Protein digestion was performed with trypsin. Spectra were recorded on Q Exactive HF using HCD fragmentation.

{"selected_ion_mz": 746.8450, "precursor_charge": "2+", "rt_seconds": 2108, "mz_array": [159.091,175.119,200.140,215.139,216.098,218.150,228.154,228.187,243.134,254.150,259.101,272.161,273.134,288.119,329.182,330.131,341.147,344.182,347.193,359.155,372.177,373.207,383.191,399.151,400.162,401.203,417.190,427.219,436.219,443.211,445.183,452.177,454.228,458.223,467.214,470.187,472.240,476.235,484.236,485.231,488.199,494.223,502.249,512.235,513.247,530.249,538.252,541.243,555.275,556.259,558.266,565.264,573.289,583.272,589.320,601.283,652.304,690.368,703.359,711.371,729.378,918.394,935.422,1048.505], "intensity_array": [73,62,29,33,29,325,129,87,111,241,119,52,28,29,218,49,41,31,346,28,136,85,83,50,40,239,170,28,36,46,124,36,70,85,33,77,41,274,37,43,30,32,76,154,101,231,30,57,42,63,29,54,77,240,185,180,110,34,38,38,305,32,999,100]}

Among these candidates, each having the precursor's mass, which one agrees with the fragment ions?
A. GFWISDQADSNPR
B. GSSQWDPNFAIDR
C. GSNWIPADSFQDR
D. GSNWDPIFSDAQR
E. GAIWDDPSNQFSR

Which one? C, GSNWIPADSFQDR.

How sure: 99%
Matched peaks:
* 175.12 = y1 +R
* 652.30 = y5
* 935.42 = y8 +PAD
* 1048.51 = y9 +I
* 259.10 = b3 +GSN
* 445.18 = b4 +W
* 558.27 = b5 +I
* 918.39 = y8-NH3
* 541.24 = b5-NH3
* 417.19 = a4
* 159.09 = W immonium